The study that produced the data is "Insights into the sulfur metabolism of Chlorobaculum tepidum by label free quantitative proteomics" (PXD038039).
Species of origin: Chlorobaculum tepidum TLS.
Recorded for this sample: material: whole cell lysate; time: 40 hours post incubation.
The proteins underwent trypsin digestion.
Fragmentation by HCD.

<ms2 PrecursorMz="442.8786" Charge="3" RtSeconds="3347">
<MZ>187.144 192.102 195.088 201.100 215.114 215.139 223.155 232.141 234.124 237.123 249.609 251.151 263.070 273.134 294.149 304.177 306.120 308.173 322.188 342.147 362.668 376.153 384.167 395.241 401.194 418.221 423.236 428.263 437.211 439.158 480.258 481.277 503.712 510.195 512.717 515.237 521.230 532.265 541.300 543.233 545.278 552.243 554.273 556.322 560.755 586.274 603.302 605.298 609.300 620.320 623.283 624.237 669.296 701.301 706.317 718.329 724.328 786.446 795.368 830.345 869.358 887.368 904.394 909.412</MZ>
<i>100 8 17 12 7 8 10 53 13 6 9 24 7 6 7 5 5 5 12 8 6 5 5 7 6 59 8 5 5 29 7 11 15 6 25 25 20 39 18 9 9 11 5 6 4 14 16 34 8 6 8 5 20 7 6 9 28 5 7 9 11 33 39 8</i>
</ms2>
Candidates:
1) TAIHGEDANWGR - very high
Mass error: +2.0 ppm | Matched intensity: 59% | Backbone bonds with an ion: 8 of 11 | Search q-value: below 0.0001 | Protein: Arginine biosynthesis bifunctional protein ArgJ (argJ, P59611) | Taxon: Chlorobaculum tepidum | Neutral mass: 1325.614 Da | Residues the ladder does not order: T1-I3, G11-R12
Fragment annotation: [(195.088, "int HG"), (201.100, "y3-17^2"), (215.114, "y2-17"), (223.155, "int IH-28"), (232.141, "y2"), (251.151, "int IH"), (308.173, "int IHG"), (322.188, "int AIH"), (362.668, "b7^2"), (395.241, "a4"), (401.194, "y3-17"), (418.221, "y3"), (423.236, "b4"), (439.158, "int HGED"), (480.258, "b5"), (512.717, "y9-17^2"), (515.237, "y4-17"), (521.230, "y9^2"), (532.265, "y4"), (586.274, "y5-17"), (603.302, "y5"), (609.300, "b6"), (701.301, "y6-17"), (706.317, "b7-18"), (718.329, "y6"), (724.328, "b7"), (795.368, "b8"), (830.345, "y7-17"), (887.368, "y8-17"), (904.394, "y8"), (909.412, "b9")]